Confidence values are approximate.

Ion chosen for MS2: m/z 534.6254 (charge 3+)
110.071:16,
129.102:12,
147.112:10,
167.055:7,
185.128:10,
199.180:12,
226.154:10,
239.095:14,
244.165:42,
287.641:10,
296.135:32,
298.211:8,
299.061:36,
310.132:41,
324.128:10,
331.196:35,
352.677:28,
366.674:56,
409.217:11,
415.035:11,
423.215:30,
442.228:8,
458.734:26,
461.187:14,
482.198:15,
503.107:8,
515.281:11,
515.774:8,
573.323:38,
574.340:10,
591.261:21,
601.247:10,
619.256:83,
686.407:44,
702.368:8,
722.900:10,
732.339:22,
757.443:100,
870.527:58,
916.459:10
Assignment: ASHADHLLALLESPK (firm)
Mods: none
Molecular formula: C71H116N20O22
Error: -1.8 ppm
Matched intensity: 82%
Bonds covered: 10 of 14
Species: Homo sapiens
Measured neutral mass: 1600.854 Da
Order not shown by the fragments: A1-H3, A4-D5, L11-E12
Peaks accounted for:
immonium H 110.071
y1-H2O 129.102
y1 147.112
int LA 185.128
y2-H2O 226.154
y2 244.165
b3 296.135
int LLA 298.211
b6(2+) 310.132
int HAD 324.128
y3 331.196
b7(2+) 366.674
b8(2+) 423.215
y4-H2O 442.228
b9(2+) 458.734
int HADH 461.187
b5 482.198
b10(2+) 515.281
y5 573.323
a6 591.261
b6-H2O 601.247
b6 619.256
y6 686.407
b7 732.339
y7 757.443
y8 870.527
b9 916.459

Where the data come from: Species: Homo sapiens. The spectra were recorded with HCD fragmentation.